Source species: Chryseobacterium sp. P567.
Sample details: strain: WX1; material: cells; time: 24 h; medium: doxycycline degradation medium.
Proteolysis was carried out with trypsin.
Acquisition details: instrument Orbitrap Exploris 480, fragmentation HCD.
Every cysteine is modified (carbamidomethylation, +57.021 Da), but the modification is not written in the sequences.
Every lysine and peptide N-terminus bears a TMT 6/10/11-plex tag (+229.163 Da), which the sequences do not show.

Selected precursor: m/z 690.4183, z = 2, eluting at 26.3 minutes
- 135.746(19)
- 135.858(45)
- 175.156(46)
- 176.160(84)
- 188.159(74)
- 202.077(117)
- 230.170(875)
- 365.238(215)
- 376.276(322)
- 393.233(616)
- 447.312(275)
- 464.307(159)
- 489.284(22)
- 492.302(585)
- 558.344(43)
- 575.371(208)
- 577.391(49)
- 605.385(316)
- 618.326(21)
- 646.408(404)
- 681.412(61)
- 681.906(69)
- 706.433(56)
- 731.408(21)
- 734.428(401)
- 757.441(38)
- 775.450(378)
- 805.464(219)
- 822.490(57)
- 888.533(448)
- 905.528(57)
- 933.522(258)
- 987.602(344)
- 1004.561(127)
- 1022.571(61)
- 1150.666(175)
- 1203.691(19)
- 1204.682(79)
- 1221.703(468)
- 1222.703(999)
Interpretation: YVIEAQAK
Conf.: secure
PTMs: only the fixed ones | Molecular formula: C58[13C]8H108N12[15N]2O17 | Theoretical neutral mass: 1378.8226 Da | Protein match: Band 7 family protein (AOB46_13945, A0A0N0IVG0) | Observed mass: 1378.822 Da
Fragment matches:
y1+ +K: 376.276
y2+ +A: 447.312
y3+ +Q: 575.371
y4+ +A: 646.408
y5+ +E: 775.450
y6+ +I: 888.533
y7+ +V: 987.602
b1+ +Y: 393.233
b2+ +V: 492.302
b3+ +I: 605.385
b4+ +E: 734.428
b5+ +A: 805.464
b6+ +Q: 933.522
b7+ +A: 1004.561
y3-NH3+: 558.344
y5-H2O+: 757.441
a1+: 365.238
a2+: 464.307
a3+: 577.391
a4+: 706.433
a6+: 905.528
prec-H2O++: 681.412
prec-NH3++: 681.906
cleaved tag: 230.170